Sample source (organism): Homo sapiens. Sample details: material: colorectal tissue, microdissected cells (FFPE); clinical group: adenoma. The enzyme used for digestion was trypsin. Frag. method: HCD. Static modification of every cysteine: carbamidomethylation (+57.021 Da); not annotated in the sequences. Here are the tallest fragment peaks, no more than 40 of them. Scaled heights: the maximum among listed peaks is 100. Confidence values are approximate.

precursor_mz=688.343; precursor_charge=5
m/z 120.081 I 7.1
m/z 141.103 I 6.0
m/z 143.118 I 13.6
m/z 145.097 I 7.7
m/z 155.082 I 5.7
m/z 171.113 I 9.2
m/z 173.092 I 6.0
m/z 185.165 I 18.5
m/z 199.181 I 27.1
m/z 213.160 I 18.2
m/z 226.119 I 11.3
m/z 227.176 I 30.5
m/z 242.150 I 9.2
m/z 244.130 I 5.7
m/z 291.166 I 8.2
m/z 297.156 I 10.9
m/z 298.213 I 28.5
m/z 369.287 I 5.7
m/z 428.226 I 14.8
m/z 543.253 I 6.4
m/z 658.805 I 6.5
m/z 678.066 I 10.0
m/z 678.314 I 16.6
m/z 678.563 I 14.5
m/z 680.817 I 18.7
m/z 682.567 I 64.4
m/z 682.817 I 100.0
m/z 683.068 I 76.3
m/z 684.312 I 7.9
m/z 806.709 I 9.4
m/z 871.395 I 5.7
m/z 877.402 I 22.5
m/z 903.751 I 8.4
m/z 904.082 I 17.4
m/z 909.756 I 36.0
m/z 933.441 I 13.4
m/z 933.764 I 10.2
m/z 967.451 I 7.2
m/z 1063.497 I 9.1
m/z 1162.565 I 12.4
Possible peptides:
1. LLAVAATAPPDAPNREEVFDERAANFEN[Deamidated]HSGK: 85%
PTMs: deamidation on N28
Formula: C149H229N43O51
Monoisotopic mass: 3436.6648 Da
Bond coverage: 9 of 31
Source protein: Vinculin (VCL, P18206)
Protein positions: 608-639
Organism: Homo sapiens
Order not shown by the fragments: V4-A8, P10-D11, A12-D20, E21-E27, S30-K32
Annotation:
m/z 120.081 I 7.1 = F immonium
m/z 141.103 I 6.0 = unassigned
m/z 143.118 I 13.6 = unassigned
m/z 145.097 I 7.7 = unassigned
m/z 155.082 I 5.7 = unassigned
m/z 171.113 I 9.2 = unassigned
m/z 173.092 I 6.0 = unassigned
m/z 185.165 I 18.5 = unassigned
m/z 199.181 I 27.1 = a2
m/z 213.160 I 18.2 = unassigned
m/z 226.119 I 11.3 = internal-AAT-H2O
m/z 227.176 I 30.5 = b2
m/z 242.150 I 9.2 = internal-AVA
m/z 244.130 I 5.7 = internal-AAT
m/z 291.166 I 8.2 = y3
m/z 297.156 I 10.9 = unassigned
m/z 298.213 I 28.5 = b3
m/z 369.287 I 5.7 = unassigned
m/z 428.226 I 14.8 = y4
m/z 543.253 I 6.4 = y5
m/z 658.805 I 6.5 = unassigned
m/z 678.066 I 10.0 = unassigned
m/z 678.314 I 16.6 = unassigned
m/z 678.563 I 14.5 = unassigned
m/z 680.817 I 18.7 = y12++
m/z 682.567 I 64.4 = unassigned
m/z 682.817 I 100.0 = unassigned
m/z 683.068 I 76.3 = unassigned
m/z 684.312 I 7.9 = unassigned
m/z 806.709 I 9.4 = y21+++
m/z 871.395 I 5.7 = unassigned
m/z 877.402 I 22.5 = y23+++
m/z 903.751 I 8.4 = unassigned
m/z 904.082 I 17.4 = unassigned
m/z 909.756 I 36.0 = y24+++
m/z 933.441 I 13.4 = unassigned
m/z 933.764 I 10.2 = unassigned
m/z 967.451 I 7.2 = unassigned
m/z 1063.497 I 9.1 = unassigned
m/z 1162.565 I 12.4 = unassigned